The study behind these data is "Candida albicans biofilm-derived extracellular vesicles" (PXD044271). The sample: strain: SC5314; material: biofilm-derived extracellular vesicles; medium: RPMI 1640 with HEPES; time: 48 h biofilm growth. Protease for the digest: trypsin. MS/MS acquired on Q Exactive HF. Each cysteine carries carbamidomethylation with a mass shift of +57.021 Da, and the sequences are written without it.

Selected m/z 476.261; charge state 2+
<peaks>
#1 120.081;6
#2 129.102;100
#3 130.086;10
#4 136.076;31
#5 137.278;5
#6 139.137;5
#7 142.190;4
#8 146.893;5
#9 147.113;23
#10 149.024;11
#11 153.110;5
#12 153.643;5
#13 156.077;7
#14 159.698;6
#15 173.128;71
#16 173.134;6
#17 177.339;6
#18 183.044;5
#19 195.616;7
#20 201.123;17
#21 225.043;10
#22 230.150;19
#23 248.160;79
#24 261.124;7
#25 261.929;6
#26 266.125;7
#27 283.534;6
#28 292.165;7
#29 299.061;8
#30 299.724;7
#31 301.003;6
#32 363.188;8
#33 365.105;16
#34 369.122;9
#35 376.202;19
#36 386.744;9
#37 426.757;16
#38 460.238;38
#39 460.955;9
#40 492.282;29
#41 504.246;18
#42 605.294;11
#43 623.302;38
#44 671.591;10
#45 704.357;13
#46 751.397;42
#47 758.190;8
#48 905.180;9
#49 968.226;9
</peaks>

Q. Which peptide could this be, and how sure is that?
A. SLKYPDTK, probability 0.99

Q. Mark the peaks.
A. 147.11 y1 +K | 248.16 y2 +T | 363.19 y3 +D | 460.24 y4 +P | 623.30 y5 +Y | 751.40 y6 +K | 376.20 y6^2 | 201.12 b2 +SL | 492.28 b4 +KY | 704.36 b6 +PD | 129.10 y1-18 | 130.09 y1-17 | 230.15 y2-18 | 605.29 y5-18 | 173.13 a2 | 261.12 int YP | 292.17 int KY | 504.25 int KYPD | 136.08 Imm-Y